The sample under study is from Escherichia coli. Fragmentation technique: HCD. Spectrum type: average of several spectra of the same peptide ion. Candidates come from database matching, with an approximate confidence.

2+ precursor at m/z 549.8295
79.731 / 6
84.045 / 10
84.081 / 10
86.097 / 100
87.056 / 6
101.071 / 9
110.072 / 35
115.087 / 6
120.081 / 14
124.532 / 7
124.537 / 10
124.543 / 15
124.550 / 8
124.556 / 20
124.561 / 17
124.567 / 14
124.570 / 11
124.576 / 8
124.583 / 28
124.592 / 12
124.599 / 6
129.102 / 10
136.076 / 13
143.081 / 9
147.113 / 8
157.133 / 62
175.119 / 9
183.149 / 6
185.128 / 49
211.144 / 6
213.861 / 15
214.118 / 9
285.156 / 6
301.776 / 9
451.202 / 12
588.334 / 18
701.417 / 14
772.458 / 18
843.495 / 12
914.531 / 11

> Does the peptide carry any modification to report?
Yes. Modification entry: methylation on E10.

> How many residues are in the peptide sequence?
Its length is 11 residues.

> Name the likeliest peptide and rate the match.
ALAAALGQIE(+14.02)K, probability 99%

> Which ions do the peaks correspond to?
y1 +K at 147.113, y5 at 588.334, y6 +L at 701.417, y7 +A at 772.458, y8 +A at 843.495, y9 +A at 914.531, b2 +AL at 185.128, y1-H2O at 129.102, a2 at 157.133, internal AA-CO at 115.087, internal AA at 143.081, internal AAA at 214.118, immonium Q-NH3 at 84.045, immonium K-NH3 at 84.081, immonium L/I at 86.097, immonium Q at 101.071